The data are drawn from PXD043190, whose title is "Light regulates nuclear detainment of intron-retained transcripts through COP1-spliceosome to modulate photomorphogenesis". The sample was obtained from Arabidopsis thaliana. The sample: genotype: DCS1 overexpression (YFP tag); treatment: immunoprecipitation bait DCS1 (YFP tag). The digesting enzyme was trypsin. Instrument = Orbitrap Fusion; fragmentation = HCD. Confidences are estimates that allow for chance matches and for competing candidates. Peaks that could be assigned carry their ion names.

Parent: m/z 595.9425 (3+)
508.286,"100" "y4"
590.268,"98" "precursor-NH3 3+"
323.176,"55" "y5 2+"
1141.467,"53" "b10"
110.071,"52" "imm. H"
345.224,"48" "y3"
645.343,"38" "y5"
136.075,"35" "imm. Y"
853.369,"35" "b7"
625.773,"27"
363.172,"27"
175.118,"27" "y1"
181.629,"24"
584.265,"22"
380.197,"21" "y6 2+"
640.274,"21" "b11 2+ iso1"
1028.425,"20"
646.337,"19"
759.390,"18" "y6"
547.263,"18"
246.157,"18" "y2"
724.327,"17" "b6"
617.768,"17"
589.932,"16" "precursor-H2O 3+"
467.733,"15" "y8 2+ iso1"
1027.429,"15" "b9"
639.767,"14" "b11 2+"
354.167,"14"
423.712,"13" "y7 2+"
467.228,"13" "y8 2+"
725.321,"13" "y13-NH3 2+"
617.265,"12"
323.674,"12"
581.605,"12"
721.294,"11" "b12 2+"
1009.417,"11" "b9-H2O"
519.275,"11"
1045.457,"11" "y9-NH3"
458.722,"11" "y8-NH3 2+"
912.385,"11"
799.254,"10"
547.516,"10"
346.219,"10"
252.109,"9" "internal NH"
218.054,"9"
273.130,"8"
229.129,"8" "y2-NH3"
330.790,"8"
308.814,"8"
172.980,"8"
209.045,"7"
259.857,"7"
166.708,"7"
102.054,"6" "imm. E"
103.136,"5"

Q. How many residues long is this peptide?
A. It has 15 residues.

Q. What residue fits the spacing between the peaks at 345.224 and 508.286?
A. Gap of 163.062 observed, consistent with residue mass 163.063 for tyrosine (Y).

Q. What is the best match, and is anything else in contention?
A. YRDTTSESSNHYVAR
Estimated probability: 99%

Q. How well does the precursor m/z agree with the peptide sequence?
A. Calculated m/z 595.9432 implies an error of -1.2 ppm.

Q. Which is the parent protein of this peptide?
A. Probable 2-oxoacid dependent dioxygenase (GSL-OH, Q9SKK4), residues 332 to 346; it is shared, with other genes numbering 2.

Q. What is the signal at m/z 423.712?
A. Ion y7 2+ is the peak at m/z 423.712: the last 7 residues (SNHYVAR), charge 2+.

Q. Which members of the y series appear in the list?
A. y1, y2, y3, y4, y5, y6, y7 and y8.